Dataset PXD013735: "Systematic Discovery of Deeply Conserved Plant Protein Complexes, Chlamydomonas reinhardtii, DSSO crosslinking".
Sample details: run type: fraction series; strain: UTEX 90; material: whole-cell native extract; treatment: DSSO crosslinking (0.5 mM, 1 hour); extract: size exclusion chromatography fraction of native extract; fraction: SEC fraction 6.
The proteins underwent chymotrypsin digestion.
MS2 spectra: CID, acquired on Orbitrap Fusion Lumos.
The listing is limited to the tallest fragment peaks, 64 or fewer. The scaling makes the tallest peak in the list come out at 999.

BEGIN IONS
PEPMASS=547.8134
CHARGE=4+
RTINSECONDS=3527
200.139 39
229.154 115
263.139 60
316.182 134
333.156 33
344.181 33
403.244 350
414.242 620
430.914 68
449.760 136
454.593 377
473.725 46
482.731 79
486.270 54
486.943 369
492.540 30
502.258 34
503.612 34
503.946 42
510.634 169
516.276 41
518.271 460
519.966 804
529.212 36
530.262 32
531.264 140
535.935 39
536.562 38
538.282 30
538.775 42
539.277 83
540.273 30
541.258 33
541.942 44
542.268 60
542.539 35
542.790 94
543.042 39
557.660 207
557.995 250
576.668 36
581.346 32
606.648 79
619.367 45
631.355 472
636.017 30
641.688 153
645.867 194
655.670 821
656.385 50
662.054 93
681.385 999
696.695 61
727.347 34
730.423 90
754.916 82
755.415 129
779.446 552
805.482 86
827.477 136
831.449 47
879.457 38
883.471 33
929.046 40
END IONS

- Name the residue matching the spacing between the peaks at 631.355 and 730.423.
  The step is 99.068; valine (V) has residue mass 99.068 and matches it.

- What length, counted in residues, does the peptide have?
  Length: 19 residues.

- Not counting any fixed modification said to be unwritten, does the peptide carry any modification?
  No modifications to list.

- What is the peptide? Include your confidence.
  RLTVGLDRHLEAPVIGKQW
ID confidence: confident, 99%
Alternative assignments: n/a

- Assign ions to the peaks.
  316.182	y5 2+
333.156	y2
414.242	y7 2+
430.914	b11 3+
449.760	y8 2+
454.593	b12 3+
486.943	b13 3+
518.271	y4
519.966	b14 3+
557.660	b15 3+
557.995	b15 3+ isotope
576.668	b16 3+
581.346	b10 2+
619.367	b17 3+
631.355	y5
645.867	b11 2+
662.054	b18 3+
681.385	b12 2+
730.423	y6
779.446	b14 2+
827.477	y7

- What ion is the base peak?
  The peak at m/z 681.385 is the ion b12 2+, which here means the first 12 residues (RLTVGLDRHLEA), charge 2+.

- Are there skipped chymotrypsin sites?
  3 in total, after L2, L6 and L10.

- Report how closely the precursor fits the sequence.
  Error -1.4 ppm vs. calculated m/z 547.8142.